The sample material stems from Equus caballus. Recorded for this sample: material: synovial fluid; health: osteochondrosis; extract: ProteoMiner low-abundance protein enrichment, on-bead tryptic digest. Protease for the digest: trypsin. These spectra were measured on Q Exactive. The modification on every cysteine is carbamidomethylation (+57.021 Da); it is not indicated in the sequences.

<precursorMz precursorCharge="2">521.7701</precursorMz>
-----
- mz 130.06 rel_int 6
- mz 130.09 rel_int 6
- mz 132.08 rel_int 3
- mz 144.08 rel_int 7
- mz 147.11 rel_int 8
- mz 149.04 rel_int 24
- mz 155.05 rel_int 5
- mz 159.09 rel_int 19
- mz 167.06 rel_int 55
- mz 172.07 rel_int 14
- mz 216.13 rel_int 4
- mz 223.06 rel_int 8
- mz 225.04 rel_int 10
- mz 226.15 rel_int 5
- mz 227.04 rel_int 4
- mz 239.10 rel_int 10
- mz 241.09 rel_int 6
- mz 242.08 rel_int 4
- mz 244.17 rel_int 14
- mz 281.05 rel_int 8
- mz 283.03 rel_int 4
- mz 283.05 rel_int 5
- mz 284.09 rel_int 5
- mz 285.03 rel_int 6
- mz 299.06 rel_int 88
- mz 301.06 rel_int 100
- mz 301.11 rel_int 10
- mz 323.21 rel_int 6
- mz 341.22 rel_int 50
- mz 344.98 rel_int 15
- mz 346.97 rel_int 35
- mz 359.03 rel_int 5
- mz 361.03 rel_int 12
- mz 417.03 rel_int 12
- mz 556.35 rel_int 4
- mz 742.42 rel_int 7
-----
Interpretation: NGEWSKPPK (confidence 0.99)
Modified residues: none
Chemical formula: C47H71N13O14
Calculated monoisotopic mass: 1041.5243 Da
Precursor error: +1.2 ppm
Species: Equus caballus
Precursor neutral mass: 1041.526 Da
What each peak is: y3 (341.22), Imm-W (159.09), y2 (244.17), b2 (172.07), b3 (301.11), y1 (147.11), y6 (742.42), a2 (144.08), y1-NH3 (130.09), y3-H2O (323.21), b2-NH3 (155.05), y2-H2O (226.15), b3-NH3 (284.09), y5 (556.35)